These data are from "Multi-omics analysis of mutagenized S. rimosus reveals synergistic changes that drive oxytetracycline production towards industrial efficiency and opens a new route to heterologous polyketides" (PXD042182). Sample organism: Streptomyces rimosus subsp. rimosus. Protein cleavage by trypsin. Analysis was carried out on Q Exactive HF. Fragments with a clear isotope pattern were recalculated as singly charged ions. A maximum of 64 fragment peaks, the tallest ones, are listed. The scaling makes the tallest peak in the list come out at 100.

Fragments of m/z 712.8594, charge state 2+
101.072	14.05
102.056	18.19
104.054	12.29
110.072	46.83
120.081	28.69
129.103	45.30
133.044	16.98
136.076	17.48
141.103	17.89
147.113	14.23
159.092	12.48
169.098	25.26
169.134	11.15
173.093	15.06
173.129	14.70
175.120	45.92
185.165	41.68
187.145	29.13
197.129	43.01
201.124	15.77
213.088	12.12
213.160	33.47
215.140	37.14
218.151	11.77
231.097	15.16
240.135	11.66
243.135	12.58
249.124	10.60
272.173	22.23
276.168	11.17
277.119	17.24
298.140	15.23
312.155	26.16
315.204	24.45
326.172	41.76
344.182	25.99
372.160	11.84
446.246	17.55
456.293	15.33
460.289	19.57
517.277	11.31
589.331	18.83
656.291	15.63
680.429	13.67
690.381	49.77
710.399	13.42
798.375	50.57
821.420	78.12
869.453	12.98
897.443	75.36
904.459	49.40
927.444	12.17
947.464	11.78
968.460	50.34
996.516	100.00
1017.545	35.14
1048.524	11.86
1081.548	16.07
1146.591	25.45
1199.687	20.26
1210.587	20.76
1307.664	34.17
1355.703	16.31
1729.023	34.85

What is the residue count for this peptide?
12 residues in total.

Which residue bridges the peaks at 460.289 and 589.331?
The gap is 129.042, which matches glutamate (E), residue mass 129.043.

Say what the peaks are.
y1 +R (175.12); y2 +T (276.17); y4 +AL (460.29); y5 +E (589.33); y6 +T (690.38); y7 +M (821.42); y8 +M(+15.99) (968.46); y9 +L (1081.55); y10 +E (1210.59); b2 +IT (215.14); b3 +E (344.18); y8-CH4SO (904.46); y9-CH4SO (1017.55); y10-CH4SO (1146.59); b2-H2O (197.13); b3-H2O (326.17); a2 (187.15); imm E (102.06); imm M (104.05)

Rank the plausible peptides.
ITELM(+15.99)MTEALTR - confident, 98%

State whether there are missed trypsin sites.
No missed cleavages.

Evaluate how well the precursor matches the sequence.
Error -0.6 ppm vs. calculated m/z 712.8598.

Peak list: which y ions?
y1, y2, y4, y5, y6, y7, y8, y9 and y10.